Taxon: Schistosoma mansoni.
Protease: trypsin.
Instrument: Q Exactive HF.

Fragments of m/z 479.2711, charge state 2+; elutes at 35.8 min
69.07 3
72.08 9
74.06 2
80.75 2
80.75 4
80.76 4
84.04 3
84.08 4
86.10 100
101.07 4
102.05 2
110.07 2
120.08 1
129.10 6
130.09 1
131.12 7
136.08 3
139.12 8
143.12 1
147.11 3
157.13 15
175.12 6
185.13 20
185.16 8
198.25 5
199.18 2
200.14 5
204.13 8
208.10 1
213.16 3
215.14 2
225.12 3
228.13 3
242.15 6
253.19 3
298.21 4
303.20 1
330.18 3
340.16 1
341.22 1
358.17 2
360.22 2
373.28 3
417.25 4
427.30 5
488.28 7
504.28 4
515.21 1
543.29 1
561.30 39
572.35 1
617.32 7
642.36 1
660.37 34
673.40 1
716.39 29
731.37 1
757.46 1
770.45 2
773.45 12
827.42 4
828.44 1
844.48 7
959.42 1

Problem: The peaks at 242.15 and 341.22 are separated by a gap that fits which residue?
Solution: The peaks are 99.07 apart, matching valine (V) with residue mass 99.07.

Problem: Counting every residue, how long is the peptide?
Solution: A total of 8 residues.

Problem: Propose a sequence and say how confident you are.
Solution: LQVEAIER, confident

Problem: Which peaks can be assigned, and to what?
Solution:
- 72.08: imm V
- 84.04: imm E-H2O
- 86.10: imm L/I
- 101.07: imm Q
- 102.05: imm E
- 175.12: y1
- 225.12: b2-NH3
- 242.15: b2
- 341.22: b3
- 417.25: y3
- 488.28: y4
- 617.32: y5
- 716.39: y6
- 827.42: y7-NH3
Likely co-fragmented peptide: IAIVGSGGVGK, charge 2, m/z 479.29; its peaks: y1 147.11, b2 185.13, y2 204.13, b3 298.21, y3 303.20, y4 360.22, y6 504.28, y7 561.30, y8 660.37, y9 773.45, y10 844.48